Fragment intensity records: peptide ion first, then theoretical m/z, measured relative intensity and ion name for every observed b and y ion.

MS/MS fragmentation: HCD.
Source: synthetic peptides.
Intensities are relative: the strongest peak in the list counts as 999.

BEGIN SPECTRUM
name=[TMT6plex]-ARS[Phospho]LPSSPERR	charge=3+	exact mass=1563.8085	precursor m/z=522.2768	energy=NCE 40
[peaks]
166.114  150 y2(2+); 175.119  999 y1; 229.158  350 b2(2+); 279.161  60 y4(2+); 301.207  60 b1; 312.657  240 b3(2+);
322.677  60 y5(2+); 331.220  120 y2; 414.720  130 y7(2+); 457.308  100 b2; 471.262  60 y8(2+); 557.315  70 y4;
644.347  40 y5; 828.432  90 y7; 941.516  30 y8
END SPECTRUM

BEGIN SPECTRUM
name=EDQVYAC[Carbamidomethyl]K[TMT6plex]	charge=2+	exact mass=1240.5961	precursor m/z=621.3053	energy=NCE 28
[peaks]
245.077  20 b2; 373.135  500 b3; 376.276  200 y1; 385.707  50 y4(2+); 435.241  10 y5(2+); 472.204  240 b4;
499.271  30 y6(2+); 536.306  529 y2; 607.344  789 y3; 635.267  60 b5; 706.304  30 b6; 770.407  999 y4;
869.475  160 y5
END SPECTRUM

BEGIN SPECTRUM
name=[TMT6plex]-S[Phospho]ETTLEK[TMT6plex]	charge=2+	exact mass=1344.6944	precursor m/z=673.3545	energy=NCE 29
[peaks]
376.276  999 y1; 397.169  400 b1; 505.318  360 y2; 526.211  160 b2; 618.402  260 y3; 719.450  300 y4;
820.498  290 y5; 949.540  340 y6; 970.433  210 b6
END SPECTRUM

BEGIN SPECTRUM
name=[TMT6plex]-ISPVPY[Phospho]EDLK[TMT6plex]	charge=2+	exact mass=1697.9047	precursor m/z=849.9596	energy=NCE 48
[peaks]
343.254  999 b1; 376.276  749 y1; 430.286  999 b2; 489.360  849 y2; 527.339  200 b3; 604.387  170 y3;
626.407  270 b4; 733.429  110 y4; 976.459  50 y5; 1073.512  100 y6
END SPECTRUM

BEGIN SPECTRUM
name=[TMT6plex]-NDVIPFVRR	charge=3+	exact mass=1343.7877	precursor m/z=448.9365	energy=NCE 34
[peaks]
175.119  340 y1; 215.648  10 y3(2+); 331.220  20 y2; 337.708  589 y5(2+); 344.213  70 b1; 394.250  50 y6(2+);
430.288  50 y3; 443.785  120 y7(2+); 459.240  999 b2; 501.298  60 y8(2+); 558.308  679 b3; 577.357  60 y4;
585.845  30 b8(2+); 671.393  140 b4; 674.410  250 y5
END SPECTRUM

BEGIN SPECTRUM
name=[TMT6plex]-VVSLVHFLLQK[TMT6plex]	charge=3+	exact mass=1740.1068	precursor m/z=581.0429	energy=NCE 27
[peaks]
376.276  220 y1; 432.779  999 b6(2+); 439.289  50 y5(2+); 504.334  509 y2; 506.313  909 b7(2+); 507.819  210 y6(2+);
562.855  909 b8(2+); 617.418  589 y3; 619.397  460 b9(2+); 628.423  120 b4; 683.426  160 b10(2+); 727.492  320 b5;
730.502  380 y4; 864.550  40 b6; 877.571  240 y5; 1014.630  30 y6
END SPECTRUM

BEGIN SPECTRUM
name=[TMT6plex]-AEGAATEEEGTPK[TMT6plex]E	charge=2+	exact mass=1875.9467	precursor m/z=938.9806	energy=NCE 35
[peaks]
301.207  290 b1; 430.250  380 b2; 487.271  150 b3; 505.318  30 y2; 558.308  290 b4; 602.371  999 y3;
629.346  230 b5; 703.419  70 y4; 730.393  100 b6; 760.440  200 y5; 859.436  130 b7; 865.454  170 b13(2+);
889.483  100 y6; 988.478  100 b8; 1018.525  70 y7; 1117.521  90 b9; 1147.568  40 y8; 1174.542  50 b10;
1248.616  50 y9; 1275.590  80 b11; 1319.653  30 y10; 1447.711  20 y12
END SPECTRUM

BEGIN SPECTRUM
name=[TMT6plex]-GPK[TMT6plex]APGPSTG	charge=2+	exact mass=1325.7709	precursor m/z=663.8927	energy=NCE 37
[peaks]
177.087  55 y2; 264.119  33 y3; 287.192  333 b1; 361.172  278 y4; 384.244  22 b2; 418.193  155 y5;
455.300  167 b5(2+); 483.810  999 b6(2+); 515.246  866 y6; 520.801  55 y9(2+); 532.337  44 b7(2+); 575.853  822 b8(2+);
586.283  178 y7; 626.377  278 b9(2+); 741.502  544 b3; 812.539  932 b4; 943.541  44 y8; 966.614  311 b6;
1040.594  366 y9
END SPECTRUM

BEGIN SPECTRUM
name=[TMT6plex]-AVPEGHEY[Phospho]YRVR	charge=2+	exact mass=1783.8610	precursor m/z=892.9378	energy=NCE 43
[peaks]
175.119  70 y1; 274.187  40 y2; 301.207  999 b1; 400.276  330 b2; 410.729  30 b6(2+); 475.251  40 b7(2+);
580.256  10 y8(2+); 593.352  20 y4; 596.766  20 b8(2+); 626.371  40 b4; 683.393  20 b5; 693.304  20 y10(2+);
820.451  20 b6; 836.381  10 y5; 949.494  10 b7; 1159.504  10 y8
END SPECTRUM

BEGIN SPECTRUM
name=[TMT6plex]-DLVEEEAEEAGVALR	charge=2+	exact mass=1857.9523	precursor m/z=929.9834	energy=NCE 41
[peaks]
175.119  440 y1; 288.203  60 y2; 345.197  999 b1; 359.240  60 y3; 458.281  569 b2; 515.330  100 y5;
557.350  360 b3; 586.367  330 y6; 686.392  320 b4; 715.410  180 y7; 815.435  260 b5; 844.452  60 y8;
915.489  230 y9; 944.477  310 b6; 1015.515  190 b7; 1044.532  150 y10; 1144.557  160 b8; 1173.575  160 y11;
1273.600  90 b9; 1302.617  200 y12; 1344.637  40 b10; 1401.658  210 b11; 1500.727  10 b12; 1514.770  190 y14;
1684.848  30 b14
END SPECTRUM